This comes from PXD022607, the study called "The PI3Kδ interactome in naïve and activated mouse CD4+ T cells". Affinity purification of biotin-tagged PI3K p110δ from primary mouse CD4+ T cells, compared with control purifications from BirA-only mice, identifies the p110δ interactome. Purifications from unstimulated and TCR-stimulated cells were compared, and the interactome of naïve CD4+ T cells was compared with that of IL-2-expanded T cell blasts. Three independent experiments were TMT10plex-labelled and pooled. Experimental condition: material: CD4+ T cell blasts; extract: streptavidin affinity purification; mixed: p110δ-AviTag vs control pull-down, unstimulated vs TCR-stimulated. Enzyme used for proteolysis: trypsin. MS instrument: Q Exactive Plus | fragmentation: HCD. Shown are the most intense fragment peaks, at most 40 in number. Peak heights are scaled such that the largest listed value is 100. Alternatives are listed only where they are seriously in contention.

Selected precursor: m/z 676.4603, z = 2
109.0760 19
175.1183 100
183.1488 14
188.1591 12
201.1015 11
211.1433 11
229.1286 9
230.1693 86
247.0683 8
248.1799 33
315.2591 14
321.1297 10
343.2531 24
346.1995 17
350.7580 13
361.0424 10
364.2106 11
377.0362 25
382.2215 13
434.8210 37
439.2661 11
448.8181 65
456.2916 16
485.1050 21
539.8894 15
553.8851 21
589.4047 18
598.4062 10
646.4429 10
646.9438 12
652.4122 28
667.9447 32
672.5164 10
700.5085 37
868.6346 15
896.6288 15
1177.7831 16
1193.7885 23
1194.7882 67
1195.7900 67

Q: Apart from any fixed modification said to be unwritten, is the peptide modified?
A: Yes; a TMT 6/10/11-plex tag on the N-terminus and a TMT 6/10/11-plex tag on K2.

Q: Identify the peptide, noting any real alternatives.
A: (tmt)-LK(tmt)PVPIAR
Confidence in the match: 90%
Could also be: none

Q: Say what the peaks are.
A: y1 (175.1183); internal PI-CO (183.1488); internal PI (211.1433); y2-NH3 (229.1286); whole tag (230.1693); a1 (315.2591); b1 (343.2531); y4-NH3 (439.2661); b4²⁺ (448.8181); y4 (456.2916); b6²⁺ (553.8851); b7²⁺ (589.4047); y6 (652.4122); p-NH3²⁺ (667.9447); a2 (672.5164); b2 (700.5085); a4 (868.6346); b4 (896.6288)

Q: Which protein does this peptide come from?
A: Macrophage-capping protein (Capg, P24452), residues 29 to 36.

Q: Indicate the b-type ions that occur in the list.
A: b1, b2, b4, b6 and b7.

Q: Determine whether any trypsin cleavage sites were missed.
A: Missed cleavages: none.

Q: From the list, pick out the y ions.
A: y1, y4 and y6.